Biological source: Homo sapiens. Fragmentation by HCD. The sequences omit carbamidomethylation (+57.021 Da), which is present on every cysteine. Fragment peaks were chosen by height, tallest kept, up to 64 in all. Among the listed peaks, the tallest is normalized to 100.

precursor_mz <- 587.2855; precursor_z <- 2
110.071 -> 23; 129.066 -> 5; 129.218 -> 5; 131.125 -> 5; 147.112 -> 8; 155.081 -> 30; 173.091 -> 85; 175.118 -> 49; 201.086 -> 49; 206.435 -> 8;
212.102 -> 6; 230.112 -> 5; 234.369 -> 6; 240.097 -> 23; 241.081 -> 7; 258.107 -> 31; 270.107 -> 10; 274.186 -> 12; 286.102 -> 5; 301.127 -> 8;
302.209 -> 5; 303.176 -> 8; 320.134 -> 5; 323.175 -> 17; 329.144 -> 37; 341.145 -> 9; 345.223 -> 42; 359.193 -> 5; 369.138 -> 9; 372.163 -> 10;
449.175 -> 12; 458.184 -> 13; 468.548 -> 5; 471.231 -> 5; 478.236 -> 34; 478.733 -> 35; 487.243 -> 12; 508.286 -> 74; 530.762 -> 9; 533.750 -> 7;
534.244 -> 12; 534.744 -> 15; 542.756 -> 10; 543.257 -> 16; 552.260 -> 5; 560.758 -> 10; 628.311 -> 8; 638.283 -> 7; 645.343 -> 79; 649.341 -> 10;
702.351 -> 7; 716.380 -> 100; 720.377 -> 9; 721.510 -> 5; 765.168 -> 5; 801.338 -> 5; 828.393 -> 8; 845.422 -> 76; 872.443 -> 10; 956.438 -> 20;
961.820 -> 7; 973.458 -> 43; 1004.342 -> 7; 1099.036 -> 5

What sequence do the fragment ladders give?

From precursor m/z 587.2855 and charge 2+, the neutral mass comes to 1172.556 Da.

We read the y series from the C-terminus, starting from water plus a proton (19.018):
y1 175.118: +156.100 = R
y2 274.186: +99.068 = V
y3 345.223: +71.037 = A
y4 508.286: +163.063 = Y
y5 645.343: +137.057 = H
y6 716.380: +71.037 = A
y7 845.422: +129.042 = E
From the last y ion to the intact peptide (MH+): 328.14 = a stretch that the mass alone does not identify

Beginning at a proton (1.007), read the b ions from the N-terminus:
b2 201.086: +200.079 = a mass that would fit A + E
b3 329.144: +128.058 = Q
b4 458.184: +129.040 = E

From these steps alone: <gap 200.079>QEAHYAVR.

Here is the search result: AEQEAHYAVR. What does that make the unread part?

The gap of 200.079 is AE, calculated 200.080.
The whole peptide comes to 1172.557 Da, against 1172.556 measured.

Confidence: almost certain
Annotation: 716.380 -> y6 | 173.091 -> a2 | 645.343 -> y5 | 845.422 -> y7 | 508.286 -> y4 | 175.118 -> y1 | 201.086 -> b2 | 345.223 -> y3 | 329.144 -> b3 | 478.733 -> y8-NH3++ | 478.236 -> y8-H2O++ | 258.107 -> internal EQ | 240.097 -> internal EQ-H2O | 110.071 -> immonium H | 323.175 -> y5++ | 458.184 -> b4 | 274.186 -> y2 | 487.243 -> y8++ | 372.163 -> internal AHY | 542.756 -> y9-H2O++ | 628.311 -> y5-NH3 | 301.127 -> internal HY | 828.393 -> y7-NH3 | 230.112 -> internal EQ-CO | 471.231 -> internal HYAV